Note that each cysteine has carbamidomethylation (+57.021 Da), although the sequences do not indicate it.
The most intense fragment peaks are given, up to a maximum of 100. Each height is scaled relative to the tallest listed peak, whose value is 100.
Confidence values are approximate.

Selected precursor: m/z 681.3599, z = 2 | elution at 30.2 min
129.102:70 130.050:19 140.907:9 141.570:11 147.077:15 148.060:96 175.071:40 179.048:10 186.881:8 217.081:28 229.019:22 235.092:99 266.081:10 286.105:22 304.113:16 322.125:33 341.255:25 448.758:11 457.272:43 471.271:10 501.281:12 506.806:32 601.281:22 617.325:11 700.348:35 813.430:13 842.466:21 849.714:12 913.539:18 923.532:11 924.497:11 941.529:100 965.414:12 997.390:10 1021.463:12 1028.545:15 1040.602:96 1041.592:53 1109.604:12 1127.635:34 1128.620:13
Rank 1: KLVKEDEVVSSE (near certain)
Elemental formula: C58H100N14O23
Cleavages seen: 7 of 11
Source protein: Reticulon-4 (RTN4, Q9NQC3)
Residues: 352-363
Observed mass: 1360.705 Da
Explained peaks: b8 941.529; y2 235.092; y1 148.060; b9 1040.602; int SS 175.071; b10 1127.635; y3 322.125; y2-H2O 217.081; b3 341.255; b7 842.466; y1-H2O 130.050; a8 913.539; y3-H2O 304.113; int SS-CO 147.077; y9 1021.463; b10-H2O 1109.604; y11++ 617.325; b8-NH3 924.497; b8-H2O 923.532; b8++ 471.271

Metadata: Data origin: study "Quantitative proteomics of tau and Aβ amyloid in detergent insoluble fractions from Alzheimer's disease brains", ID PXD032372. The analysed material came from Homo sapiens. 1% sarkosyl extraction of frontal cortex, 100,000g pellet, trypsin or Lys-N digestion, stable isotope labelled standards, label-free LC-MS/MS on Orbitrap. Sample conditions: material: frontal cortex; clinical group: Alzheimer's disease. Digestion enzyme: Lys-N. Mass spectrometer Orbitrap Eclipse, fragmentation HCD.